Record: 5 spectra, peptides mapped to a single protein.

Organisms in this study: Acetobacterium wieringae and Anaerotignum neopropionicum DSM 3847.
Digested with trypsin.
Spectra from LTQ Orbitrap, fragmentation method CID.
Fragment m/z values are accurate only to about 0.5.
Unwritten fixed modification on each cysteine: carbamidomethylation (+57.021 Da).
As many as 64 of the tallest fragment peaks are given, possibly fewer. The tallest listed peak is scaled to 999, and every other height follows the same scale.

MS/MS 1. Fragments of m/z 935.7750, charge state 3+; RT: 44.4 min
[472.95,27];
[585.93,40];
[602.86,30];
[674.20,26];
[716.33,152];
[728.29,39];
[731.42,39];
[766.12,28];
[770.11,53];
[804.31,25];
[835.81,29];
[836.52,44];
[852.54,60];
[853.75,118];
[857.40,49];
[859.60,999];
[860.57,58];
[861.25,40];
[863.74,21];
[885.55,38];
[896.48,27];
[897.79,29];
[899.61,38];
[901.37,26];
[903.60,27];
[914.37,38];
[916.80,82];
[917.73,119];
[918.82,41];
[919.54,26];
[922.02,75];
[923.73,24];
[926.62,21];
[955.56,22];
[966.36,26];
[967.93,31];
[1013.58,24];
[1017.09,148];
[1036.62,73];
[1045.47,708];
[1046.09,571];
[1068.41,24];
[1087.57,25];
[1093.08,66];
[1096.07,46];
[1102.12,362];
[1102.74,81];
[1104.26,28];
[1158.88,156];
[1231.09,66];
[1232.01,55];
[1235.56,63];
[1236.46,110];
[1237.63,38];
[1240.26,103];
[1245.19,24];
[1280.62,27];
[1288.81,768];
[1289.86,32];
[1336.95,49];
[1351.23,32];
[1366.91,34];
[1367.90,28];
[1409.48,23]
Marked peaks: y22 3+ 859.60 | y22 2+ 1288.81 | y18 2+ 1045.47 | y19 2+ 1102.12 | y20 2+ 1158.88 | b6 716.33 | y17 2+ 1017.09 | b16 2+ 917.73 | y22-H2O 3+ or y22-NH3 3+ 853.75 | y21 2+ 1240.26 | y15 2+ 916.80 | y14 2+ 852.54 | b8-NH3 857.40 | b19 2+ 1096.07 | y12 2+ 731.42 | y6 728.29
Interpretation: NDPYLIGTVEELDAM(+15.99)REDLGGYYR, 0.99

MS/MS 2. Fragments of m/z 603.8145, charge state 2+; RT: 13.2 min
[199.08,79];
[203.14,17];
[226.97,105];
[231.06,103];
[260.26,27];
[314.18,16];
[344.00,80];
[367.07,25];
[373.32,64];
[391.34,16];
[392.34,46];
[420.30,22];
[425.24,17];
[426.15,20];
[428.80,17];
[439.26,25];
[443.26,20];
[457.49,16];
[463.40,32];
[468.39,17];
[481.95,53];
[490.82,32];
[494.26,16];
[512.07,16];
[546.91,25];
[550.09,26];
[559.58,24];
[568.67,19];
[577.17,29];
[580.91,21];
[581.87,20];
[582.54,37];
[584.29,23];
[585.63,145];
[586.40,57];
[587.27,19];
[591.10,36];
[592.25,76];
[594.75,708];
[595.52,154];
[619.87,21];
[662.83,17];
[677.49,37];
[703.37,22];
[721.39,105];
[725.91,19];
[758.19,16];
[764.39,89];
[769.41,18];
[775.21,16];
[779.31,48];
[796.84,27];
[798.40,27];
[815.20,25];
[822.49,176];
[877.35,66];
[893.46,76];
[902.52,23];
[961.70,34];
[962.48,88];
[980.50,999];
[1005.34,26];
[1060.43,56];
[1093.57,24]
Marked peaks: y10 980.50 | prec-H2O 2+ 594.75 | y8 822.49 | y7 721.39 | b2 226.97 | y2-NH3 231.06 | y10-H2O 962.48 | a2 199.08 | y6 592.25 | y9 893.46 | b11 1060.43 | y4 392.34 | y10 2+ 490.82 | y5 463.40 | y11 1093.57 | b9 902.52 | y7-H2O 703.37
Interpretation: IISATEEASGTK, 0.99

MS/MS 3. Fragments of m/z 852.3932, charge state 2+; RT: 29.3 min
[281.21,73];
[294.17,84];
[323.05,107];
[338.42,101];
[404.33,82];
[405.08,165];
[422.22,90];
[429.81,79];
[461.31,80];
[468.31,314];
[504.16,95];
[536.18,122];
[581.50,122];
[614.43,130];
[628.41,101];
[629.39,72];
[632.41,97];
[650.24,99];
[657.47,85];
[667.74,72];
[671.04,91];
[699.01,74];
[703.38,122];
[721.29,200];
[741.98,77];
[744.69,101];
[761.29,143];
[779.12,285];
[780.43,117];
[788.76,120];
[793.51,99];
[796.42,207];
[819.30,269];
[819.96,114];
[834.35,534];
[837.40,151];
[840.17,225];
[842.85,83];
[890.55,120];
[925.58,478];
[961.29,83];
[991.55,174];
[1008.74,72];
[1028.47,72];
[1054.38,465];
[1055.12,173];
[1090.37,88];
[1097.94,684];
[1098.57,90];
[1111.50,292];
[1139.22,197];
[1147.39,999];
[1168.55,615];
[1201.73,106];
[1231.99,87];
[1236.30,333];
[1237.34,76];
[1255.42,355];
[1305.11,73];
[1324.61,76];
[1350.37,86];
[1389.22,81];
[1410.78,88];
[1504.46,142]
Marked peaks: y11 1168.55 | y8 925.58 | y9 1054.38 | y12 1255.42 | b12 1236.30 | y4 468.31 | y10 1111.50 | b8 779.12 | y7 796.42 | b8-H2O 761.29 | b5 536.18 | y5 581.50 | y12 2+ 628.41 | b7 650.24 | b7-H2O 632.41 | b14 1410.78 | y2 294.17 | b12 13C 1237.34
Interpretation: GYDLSGGEETNISSFK, 0.99

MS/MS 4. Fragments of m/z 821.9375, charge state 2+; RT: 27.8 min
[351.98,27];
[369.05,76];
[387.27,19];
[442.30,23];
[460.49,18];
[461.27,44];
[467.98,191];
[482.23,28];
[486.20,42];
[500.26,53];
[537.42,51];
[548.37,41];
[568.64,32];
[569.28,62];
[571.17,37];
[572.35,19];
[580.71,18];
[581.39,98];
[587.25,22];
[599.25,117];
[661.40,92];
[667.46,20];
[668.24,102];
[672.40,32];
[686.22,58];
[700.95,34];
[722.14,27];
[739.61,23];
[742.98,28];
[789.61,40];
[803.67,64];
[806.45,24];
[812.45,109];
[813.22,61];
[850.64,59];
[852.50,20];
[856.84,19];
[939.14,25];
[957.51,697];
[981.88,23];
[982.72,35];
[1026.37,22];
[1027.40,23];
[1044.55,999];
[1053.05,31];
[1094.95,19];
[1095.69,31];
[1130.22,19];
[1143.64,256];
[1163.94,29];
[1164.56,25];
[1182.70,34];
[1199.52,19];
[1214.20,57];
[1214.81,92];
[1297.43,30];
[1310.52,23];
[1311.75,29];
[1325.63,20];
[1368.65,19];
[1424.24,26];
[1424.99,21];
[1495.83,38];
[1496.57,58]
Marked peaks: y10 1044.55 | y9 957.51 | y11 1143.64 | b6 599.25 | prec-H2O 2+ 812.45 | b7-H2O 668.24 | b6-H2O 581.39 | y6 661.40 | y12 1214.81 | b7 686.22 | b5 500.26 | y4 461.27 | y5 548.37 | y7 789.61 | b10 982.72 | b12 1182.70 | y13 2+ 672.40 | b11 1095.69 | b5-H2O 482.23 | y14 2+ 722.14 | b12-H2O 1164.56 | y13-H2O 1325.63 | b14 1368.65
Interpretation: ISVEAVSPAQLSDAQK, 0.99

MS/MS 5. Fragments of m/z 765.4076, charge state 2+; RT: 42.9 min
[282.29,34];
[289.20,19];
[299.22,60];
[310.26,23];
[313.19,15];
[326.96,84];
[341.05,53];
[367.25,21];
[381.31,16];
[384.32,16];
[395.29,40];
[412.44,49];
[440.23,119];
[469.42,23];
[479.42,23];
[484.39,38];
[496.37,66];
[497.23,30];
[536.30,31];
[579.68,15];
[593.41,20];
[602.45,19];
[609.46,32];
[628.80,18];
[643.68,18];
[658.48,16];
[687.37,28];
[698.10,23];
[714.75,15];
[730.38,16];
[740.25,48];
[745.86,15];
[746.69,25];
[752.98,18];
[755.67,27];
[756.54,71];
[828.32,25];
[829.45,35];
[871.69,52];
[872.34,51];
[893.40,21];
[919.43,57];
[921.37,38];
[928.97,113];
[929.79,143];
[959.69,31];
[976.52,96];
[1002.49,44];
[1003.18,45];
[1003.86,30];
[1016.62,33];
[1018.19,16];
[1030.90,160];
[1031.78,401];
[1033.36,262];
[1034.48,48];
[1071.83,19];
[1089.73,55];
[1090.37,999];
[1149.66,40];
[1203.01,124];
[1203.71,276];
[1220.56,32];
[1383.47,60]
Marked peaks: y10 1090.37 | y11 1203.71 | y9 1033.36 | b5 440.23 | y8 976.52 | b4 326.96 | prec-H2O 2+ 756.54 | y4 496.37 | a4 299.22 | b14 1383.47 | y7 919.43 | b9-H2O 740.25 | b12 1149.66 | b10 921.37 | b13 1220.56 | y5 609.46 | b7-H2O 536.30 | y13 2+ 687.37 | y2 310.26 | a10 893.40
Interpretation: VGGLIGGGFYLDAYK, 0.99

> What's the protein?
Endo-1,4-beta-xylanase A (xynA1_1, A0A136WID8, Anaerotignum neopropionicum).